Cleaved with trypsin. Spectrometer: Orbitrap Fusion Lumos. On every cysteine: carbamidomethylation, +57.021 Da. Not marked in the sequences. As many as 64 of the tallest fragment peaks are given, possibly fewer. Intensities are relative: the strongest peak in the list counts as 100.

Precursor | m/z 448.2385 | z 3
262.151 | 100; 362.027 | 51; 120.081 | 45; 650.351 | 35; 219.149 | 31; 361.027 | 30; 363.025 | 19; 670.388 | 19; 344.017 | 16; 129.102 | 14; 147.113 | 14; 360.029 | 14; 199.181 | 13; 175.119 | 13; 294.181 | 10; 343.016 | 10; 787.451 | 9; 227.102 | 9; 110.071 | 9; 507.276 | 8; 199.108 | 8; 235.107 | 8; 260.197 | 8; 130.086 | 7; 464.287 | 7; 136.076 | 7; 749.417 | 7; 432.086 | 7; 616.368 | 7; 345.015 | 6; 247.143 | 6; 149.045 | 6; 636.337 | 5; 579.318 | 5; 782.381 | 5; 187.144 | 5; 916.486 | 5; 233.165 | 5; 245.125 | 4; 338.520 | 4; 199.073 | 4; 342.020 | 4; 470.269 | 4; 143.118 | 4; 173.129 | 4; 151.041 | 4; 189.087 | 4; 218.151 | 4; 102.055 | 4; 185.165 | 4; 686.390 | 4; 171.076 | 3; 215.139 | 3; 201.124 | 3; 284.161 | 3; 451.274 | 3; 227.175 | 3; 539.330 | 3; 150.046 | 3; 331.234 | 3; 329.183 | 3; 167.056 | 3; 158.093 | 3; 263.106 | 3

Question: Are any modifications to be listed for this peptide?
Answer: Nope.

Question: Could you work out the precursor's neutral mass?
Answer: Applying (m/z − 1.00728) × 3 yields 1341.694 Da.

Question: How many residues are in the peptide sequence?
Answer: The peptide has 12 residues.

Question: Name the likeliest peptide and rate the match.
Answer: ESLPETFAHLAK
How sure: 99%

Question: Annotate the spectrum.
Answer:
  120.081 F immonium
  129.102 y1-18
  147.113 y1
  787.451 y7
  110.071 H immonium
  507.276 y9^2+
  130.086 y1-17
  916.486 y8
  338.520 y9^3+
  199.073 b2-18
  189.087 a2
  218.151 y2
  102.055 a1
  686.390 y6
  201.124 y2-17
  451.274 y4-17
  539.330 y5
  331.234 y3